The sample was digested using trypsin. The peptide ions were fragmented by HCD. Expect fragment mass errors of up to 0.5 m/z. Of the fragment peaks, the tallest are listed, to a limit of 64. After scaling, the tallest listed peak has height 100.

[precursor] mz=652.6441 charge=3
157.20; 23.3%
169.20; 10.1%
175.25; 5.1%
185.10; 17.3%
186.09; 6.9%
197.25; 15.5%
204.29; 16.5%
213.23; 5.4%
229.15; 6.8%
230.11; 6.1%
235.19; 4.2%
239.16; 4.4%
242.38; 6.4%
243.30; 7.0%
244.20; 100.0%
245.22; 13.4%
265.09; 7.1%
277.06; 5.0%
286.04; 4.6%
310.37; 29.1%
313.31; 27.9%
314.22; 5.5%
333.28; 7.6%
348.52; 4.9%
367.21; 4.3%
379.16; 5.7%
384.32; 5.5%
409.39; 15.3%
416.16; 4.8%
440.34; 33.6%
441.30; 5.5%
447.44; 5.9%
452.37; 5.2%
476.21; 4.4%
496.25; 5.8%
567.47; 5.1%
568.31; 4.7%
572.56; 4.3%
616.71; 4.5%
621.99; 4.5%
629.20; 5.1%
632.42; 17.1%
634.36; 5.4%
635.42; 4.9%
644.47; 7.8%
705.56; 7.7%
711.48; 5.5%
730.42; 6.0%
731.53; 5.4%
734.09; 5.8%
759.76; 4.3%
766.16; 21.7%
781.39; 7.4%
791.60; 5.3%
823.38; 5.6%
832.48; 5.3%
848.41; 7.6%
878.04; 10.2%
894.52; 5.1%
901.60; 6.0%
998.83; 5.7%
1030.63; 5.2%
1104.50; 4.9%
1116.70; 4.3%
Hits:
  ALQLAYEM(+15.99)TAHNTYEGK [99%]
Elemental formula: C85H130N22O29S | Monoisotopic mass: 1954.9095 Da | Mass error: +0.5 ppm | Share of listed intensity explained: 27% | Bonds covered: 9 of 16 | Organism: Deinococcus radiodurans | Neutral mass: 1954.910 Da | Stretches of unproven order: A1-L2, Y6-A10, N12-T13, G16-K17
Ion assignments: 157.20 is a2 or b3^2, 185.10 is b2, 204.29 is y2, 313.31 is b3, 333.28 is y3, 409.39 is b4-NH3, 496.25 is y4, 632.42 is a6, 711.48 is y6, 730.42 is y12^2, 766.16 is y13^2, 848.41 is y7